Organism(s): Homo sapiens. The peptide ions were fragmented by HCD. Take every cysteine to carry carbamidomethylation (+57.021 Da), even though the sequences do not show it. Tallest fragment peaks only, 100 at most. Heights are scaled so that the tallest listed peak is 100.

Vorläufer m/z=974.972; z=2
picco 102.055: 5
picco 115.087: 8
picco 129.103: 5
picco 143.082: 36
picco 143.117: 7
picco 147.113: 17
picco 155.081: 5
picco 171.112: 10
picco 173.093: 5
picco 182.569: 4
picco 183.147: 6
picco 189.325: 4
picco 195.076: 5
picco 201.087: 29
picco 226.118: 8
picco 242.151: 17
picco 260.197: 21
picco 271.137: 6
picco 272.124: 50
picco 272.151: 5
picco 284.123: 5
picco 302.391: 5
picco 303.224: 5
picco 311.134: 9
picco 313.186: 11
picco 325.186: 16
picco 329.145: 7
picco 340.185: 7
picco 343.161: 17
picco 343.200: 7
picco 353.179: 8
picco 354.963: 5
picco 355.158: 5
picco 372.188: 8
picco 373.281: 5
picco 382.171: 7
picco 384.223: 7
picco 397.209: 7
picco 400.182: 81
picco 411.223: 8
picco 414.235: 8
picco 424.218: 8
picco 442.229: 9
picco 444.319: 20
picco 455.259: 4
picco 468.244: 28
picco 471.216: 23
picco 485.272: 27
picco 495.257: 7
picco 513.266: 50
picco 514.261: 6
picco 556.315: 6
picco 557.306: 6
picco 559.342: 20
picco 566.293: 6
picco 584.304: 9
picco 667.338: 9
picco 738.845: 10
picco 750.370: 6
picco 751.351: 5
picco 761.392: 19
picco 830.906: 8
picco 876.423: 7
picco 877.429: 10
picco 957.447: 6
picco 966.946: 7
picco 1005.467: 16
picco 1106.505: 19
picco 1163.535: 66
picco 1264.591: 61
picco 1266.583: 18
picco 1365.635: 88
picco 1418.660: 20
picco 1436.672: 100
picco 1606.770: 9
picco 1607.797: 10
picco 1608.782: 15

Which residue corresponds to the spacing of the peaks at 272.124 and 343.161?
They sit 71.037 apart, and that matches alanine (A) (residue mass 71.037).

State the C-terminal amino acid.
K (lysine).

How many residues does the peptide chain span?
Its length is 20 residues.

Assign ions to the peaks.
147.113 (y1 +K), 260.197 (y2 +L), 373.281 (y3 +L), 444.319 (y4 +A), 559.342 (y5 +D), 761.392 (y7 +SD), 876.423 (y8 +D), 1005.467 (y9 +E), 1106.505 (y10 +T), 1163.535 (y11 +G), 1264.591 (y12 +T), 1365.635 (y13 +T), 1436.672 (y14 +A), 1606.770 (y16 +GI), 143.082 (b2 +AA), 272.124 (b3 +E), 343.161 (b4 +A), 400.182 (b5 +G), 513.266 (b6 +I), 584.304 (b7 +A), 129.103 (y1-H2O), 1418.660 (y14-H2O), 830.906 (y17-NH3 2+), 382.171 (b5-H2O), 495.257 (b6-H2O), 566.293 (b7-H2O), 667.338 (b8-H2O), 115.087 (a2), 372.188 (a5), 485.272 (a6), 143.117 (internal-GI-CO), 155.081 (internal-AT-H2O), 171.112 (internal-GI), 173.093 (internal-AT), 201.087 (internal-AE), 242.151 (internal-AGI), 313.186 (internal-AGIA), 329.145 (internal-AEAG), 343.200 (internal-GIAT), 102.055 (imm. E)

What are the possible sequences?
AAEAGIATTGTEDSDDALLK [99%]

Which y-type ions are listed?
y1, y2, y3, y4, y5, y7, y8, y9, y10, y11, y12, y13, y14 and y16.

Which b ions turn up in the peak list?
b2, b3, b4, b5, b6 and b7.

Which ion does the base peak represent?
m/z 1436.672 is y14: the last 14 residues (ATTGTEDSDDALLK), charge 1+.